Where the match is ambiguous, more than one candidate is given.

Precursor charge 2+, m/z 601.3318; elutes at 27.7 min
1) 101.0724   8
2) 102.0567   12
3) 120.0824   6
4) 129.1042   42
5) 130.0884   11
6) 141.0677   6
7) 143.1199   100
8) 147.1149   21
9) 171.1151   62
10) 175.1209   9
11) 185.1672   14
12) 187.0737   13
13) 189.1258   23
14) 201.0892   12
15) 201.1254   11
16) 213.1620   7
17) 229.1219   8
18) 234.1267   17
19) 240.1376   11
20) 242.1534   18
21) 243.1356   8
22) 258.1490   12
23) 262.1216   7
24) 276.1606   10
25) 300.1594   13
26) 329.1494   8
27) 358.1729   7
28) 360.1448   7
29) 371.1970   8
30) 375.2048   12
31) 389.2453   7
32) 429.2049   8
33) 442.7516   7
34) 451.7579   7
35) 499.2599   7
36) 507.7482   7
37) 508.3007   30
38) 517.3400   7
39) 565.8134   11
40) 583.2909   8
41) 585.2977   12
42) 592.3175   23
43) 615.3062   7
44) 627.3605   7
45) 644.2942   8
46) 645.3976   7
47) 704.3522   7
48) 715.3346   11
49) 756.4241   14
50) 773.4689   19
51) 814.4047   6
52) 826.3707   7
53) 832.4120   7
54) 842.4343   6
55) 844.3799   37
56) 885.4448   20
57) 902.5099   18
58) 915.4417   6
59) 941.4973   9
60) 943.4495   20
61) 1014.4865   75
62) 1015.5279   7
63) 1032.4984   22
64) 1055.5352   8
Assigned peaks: {"y1 +K": 147.1149, "y2 +E": 276.1606, "y3 +L": 389.2453, "y4 +K": 517.3400, "y5 +Q": 645.3976, "y6 +Q": 773.4689, "y7 +E": 902.5099, "y7++": 451.7579, "y8++ +L": 508.3007, "y9++ +D": 565.8134, "b2 +AD": 187.0737, "b3 +L": 300.1594, "b4 +E": 429.2049, "y1-H2O": 129.1042, "y1-NH3": 130.0884, "y2-H2O": 258.1490, "y7-H2O++": 442.7516, "Imm-Q": 101.0724, "Imm-E": 102.0567}
Possible peptides: {"ADLEQQKLEK": "high"}
Molecular formula: C51H88N14O19 | Monoisotopic mass: 1200.6350 Da | Bonds covered: 9 of 9 | Protein's organism: Carnobacterium maltaromaticum | Observed mass: 1200.649 Da
Probable second peptide in the scan: AVAEQKEEEVA, charge 2, m/z 601.81; its peaks: b2 171.1151, y2 189.1258, b3 242.1534, b4 371.1970, b5 499.2599, y6 704.3522, y7 832.4120, b8 885.4448, b9 1014.4865, y9 1032.4984

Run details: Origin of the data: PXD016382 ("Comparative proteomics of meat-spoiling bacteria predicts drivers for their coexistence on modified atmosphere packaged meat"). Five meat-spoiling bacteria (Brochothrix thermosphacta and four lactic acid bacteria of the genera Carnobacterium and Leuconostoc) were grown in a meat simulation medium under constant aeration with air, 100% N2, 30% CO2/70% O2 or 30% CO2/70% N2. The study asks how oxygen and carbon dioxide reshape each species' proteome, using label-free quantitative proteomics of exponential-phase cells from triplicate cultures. Experimental condition: material: bacterial cells; medium: meat simulation medium; time: exponential growth phase. The proteins underwent trypsin digestion. Tandem mass spectra were obtained on Q Exactive HF-X by means of HCD fragmentation.